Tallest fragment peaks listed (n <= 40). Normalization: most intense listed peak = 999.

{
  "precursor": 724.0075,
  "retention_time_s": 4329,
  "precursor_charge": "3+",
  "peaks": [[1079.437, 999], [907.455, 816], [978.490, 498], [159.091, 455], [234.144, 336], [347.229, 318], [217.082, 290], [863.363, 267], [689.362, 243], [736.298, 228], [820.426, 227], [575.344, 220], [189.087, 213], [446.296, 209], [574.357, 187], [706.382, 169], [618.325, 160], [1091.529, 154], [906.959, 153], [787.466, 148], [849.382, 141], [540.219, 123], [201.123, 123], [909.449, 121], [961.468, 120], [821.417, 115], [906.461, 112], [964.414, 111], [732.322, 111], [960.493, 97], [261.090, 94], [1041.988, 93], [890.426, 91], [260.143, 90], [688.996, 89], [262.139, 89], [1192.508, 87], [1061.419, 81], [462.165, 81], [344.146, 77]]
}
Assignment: SEMKMEIDDLASNMEVISK (confidence 99%)
Modified residues: none; Elemental formula: C89H152N22O34S3; Mass error: +0.2 ppm; Explained intensity: 69%; Backbone bonds with an ion: 14 of 18; Taxon: Mus musculus; Order taken from the database: M3-E6, S18-K19
Ion assignments: 234.14 y2, 347.23 y3, 446.30 y4, 575.34 y5, 706.38 y6, 820.43 y7, 907.46 y8, 978.49 y9, 1041.99 y18^2, 217.08 b2, 736.30 b6, 849.38 b7, 964.41 b8, 1079.44 b9, 540.22 b9^2, 890.43 y8-NH3, 961.47 y9-NH3, 1061.42 b9-H2O, 189.09 a2, 201.12 int(IS), 260.14 int(MK), 261.09 int(EM), 344.15 int(IDD), 462.17 int(SNME)

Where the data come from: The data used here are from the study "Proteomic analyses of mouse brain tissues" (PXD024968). This one is from Mus musculus. The protease used was trypsin. Acquisition: HCD on Q Exactive HF.